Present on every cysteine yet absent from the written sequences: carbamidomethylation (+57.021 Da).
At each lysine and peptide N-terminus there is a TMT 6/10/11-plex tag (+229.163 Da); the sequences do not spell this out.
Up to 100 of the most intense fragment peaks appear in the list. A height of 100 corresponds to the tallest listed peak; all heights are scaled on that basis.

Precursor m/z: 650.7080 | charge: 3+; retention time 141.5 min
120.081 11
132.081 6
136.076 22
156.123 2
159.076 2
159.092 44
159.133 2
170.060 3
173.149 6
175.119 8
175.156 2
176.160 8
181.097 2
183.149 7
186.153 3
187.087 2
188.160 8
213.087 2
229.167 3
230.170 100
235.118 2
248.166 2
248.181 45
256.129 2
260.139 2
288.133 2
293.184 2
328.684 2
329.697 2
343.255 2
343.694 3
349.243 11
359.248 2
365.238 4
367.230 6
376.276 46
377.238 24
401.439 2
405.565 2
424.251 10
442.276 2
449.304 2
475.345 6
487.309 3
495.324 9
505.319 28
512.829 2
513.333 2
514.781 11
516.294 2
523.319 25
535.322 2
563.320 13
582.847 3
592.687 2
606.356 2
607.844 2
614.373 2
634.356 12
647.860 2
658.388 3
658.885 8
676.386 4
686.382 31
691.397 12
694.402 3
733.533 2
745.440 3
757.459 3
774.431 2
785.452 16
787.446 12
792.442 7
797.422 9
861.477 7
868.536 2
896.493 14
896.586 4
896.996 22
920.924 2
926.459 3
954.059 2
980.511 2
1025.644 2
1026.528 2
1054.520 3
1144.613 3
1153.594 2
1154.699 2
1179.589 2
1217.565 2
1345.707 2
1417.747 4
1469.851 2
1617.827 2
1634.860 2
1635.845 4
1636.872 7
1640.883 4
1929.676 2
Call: FWAYEQYKK
Confidence: very high
Runners-up: none
Formula: C87[13C]12H143N16[15N]3O21 | Mass error: +0.1 ppm | Share of listed intensity explained: 44% | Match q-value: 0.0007 | Taxon: Homo sapiens | Observed mass: 1949.102 Da
Annotated peaks:
- imm(F), 120.08
- imm(Y), 136.08
- imm(W), 159.09
- whole tag, 230.17
- a1, 349.24
- y1-17, 359.25
- y1, 376.28
- b1, 377.24
- y4^2, 512.83
- y4^2+i, 513.33
- a2, 535.32
- b2, 563.32
- a3, 606.36
- b3, 634.36
- y6^2, 658.89
- y7^2, 694.40
- y2, 733.53
- y8^2, 787.45
- b4, 797.42
- y3, 896.59
- b5, 926.46
- a6, 1026.53
- b6, 1054.52

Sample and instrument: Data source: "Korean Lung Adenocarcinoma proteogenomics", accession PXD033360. The sample originates from Homo sapiens. Recorded for this sample: material: lung tissue; clinical group: never-smoker lung adenocarcinoma without EGFR or ALK alteration; extract: tryptic peptides, high-pH reversed-phase fraction, global proteome; fraction: 2. Proteins were digested with trypsin. Acquisition: HCD on Q Exactive.